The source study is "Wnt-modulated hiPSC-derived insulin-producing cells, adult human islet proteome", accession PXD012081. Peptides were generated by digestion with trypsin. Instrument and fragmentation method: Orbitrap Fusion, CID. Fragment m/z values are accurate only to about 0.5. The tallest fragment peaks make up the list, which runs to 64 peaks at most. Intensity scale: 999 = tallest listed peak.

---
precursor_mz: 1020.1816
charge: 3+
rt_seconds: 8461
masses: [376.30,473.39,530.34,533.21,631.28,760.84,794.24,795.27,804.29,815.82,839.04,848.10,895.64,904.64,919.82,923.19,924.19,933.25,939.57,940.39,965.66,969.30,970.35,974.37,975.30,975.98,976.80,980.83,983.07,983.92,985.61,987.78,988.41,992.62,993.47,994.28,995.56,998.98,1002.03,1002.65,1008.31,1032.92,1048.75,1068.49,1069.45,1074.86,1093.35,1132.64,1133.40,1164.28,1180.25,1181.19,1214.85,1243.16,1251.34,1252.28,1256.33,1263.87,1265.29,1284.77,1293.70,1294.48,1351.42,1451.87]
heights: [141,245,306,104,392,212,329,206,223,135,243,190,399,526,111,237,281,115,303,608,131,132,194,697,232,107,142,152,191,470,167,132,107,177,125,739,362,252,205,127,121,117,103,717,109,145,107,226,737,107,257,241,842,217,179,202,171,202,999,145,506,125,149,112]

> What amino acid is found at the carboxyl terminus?
K (lysine).

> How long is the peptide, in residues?
Residues: 25.

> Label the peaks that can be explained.
y_1 +K[TMT6plex] (376.30), y_3 +GP (530.34), y_4 +T (631.28), y_5 +Y (794.24), y_6 +E (923.19), y_7 +A (994.28), y_8 +V (1093.35), y_9 +S (1180.25), y_10 +A (1251.34), y_17++ (919.82), y_18++ +T (970.35), y_22++ (1263.87), b_3 +[TMT6plex]-STD (533.21), b_14++ (848.10), b_15++ +L (904.64), b_16++ +A (940.39), b_17++ +S (983.92), b_18++ +V (1032.92), b_19++ +A (1068.49), b_20++ +E (1133.40), b_21++ +Y (1214.85), b_22++ +T (1265.29), b_23++ +G (1293.70), b_17-H2O++ (974.37), b_12++ or y_13-H2O++ (760.84), b_5 or b_13++ (804.29), y_5 isotope (795.27), y_9 isotope (1181.19)

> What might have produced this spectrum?
* [TMT6plex]-STDRDWETASAASSLASVAEYTGPK[TMT6plex]	99%

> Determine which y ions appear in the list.
y1, y3, y4, y5, y6, y7, y8, y9, y10, y17, y18 and y22.

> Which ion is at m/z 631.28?
The identity of the m/z 631.28 peak is y_4: the last 4 residues (TGPK), charge 1+.

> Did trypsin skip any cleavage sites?
1 left uncut: after R4.

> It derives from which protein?
Calmodulin-regulated spectrin-associated protein 1 (CAMSAP1, Q5T5Y3), residues 1441 to 1465.